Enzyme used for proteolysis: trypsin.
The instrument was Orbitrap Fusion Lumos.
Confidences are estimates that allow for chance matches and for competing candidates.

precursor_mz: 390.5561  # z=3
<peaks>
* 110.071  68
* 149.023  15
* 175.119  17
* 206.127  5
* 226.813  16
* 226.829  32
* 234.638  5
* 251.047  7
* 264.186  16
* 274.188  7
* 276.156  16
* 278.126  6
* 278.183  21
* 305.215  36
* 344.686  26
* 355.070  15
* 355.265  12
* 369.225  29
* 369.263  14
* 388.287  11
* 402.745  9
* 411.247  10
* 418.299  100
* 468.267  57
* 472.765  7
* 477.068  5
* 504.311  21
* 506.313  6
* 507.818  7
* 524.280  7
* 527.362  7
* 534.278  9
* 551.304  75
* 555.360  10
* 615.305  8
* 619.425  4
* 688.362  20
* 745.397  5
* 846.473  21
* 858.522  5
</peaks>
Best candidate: [+304.2071]-LHM[+15.9949]GHVR
Probability: 99%
Not ruled out: n/a
Mods: a TMTpro tag on the N-terminus and oxidation on M3; Molecular formula: C44[13C]7H85N15[15N]2O12S; Mass error: +0.4 ppm; Share of listed intensity explained: 62%; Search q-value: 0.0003; Stretches of unproven order: none
Peak identities:
110.071,imm. H
175.119,y1
206.127,y3++
234.638,y4++
274.188,y2
278.183,b2++
305.215,cleaved tag
369.225,p-CH4SO+++
411.247,y3
418.299,b1
468.267,y4
527.362,a2
551.304,y5-CH4SO
555.360,b2
615.305,y5
688.362,y6-CH4SO